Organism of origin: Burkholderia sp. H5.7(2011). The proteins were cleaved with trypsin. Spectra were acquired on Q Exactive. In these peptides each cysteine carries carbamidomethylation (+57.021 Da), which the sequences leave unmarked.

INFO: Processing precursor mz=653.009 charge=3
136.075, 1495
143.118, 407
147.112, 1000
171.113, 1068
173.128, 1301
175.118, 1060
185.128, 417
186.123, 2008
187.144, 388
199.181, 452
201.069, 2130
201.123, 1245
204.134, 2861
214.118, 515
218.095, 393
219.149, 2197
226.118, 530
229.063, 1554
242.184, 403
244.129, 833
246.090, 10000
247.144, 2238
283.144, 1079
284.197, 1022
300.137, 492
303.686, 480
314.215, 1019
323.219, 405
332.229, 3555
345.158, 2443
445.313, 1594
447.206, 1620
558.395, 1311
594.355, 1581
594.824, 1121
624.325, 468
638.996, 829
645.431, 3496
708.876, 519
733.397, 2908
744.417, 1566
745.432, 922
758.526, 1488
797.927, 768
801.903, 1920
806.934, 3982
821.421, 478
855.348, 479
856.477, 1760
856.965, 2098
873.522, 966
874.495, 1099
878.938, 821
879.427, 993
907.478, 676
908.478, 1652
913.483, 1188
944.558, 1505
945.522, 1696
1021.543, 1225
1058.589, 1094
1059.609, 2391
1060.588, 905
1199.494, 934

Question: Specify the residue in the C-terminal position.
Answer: Lysine (K)

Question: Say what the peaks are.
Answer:
ion	m/z
y1	147.112
y2	204.134
y3	332.229
y4	445.313
y5	558.395
y6	645.431
y6^2	323.219
y7	758.526
y10	1059.609
y11^2	594.355
y13^2	733.397
y14^2	806.934
y15^2	856.477
y16^2	913.483
b2	246.090
b3	345.158
b10	1199.494
y2-18	186.123
y6-18^2	314.215
y14-18^2	797.927
b2-17	229.063
a2	218.095
LS-28 internal	173.128
LS internal	201.123
NV internal	214.118
VF-28 internal	219.149
IK internal	242.184
DK internal	244.129
VF internal	247.144
Y immonium	136.075

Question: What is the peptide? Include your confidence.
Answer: MNVFYDKDADLSLIKGK, almost certain

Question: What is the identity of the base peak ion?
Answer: The ion b2 accounts for m/z 246.090: the first 2 residues (MN), charge 1+.

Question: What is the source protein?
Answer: Ketol-acid reductoisomerase (NADP(+)) (ilvC, A0A2S8ITY7, Burkholderia cepacia), residues 1 to 17; it is shared, with other genes numbering 2.

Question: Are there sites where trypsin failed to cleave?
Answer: Yes; the enzyme missed 2, after K7 and K15.

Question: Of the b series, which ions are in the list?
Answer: b2, b3 and b10.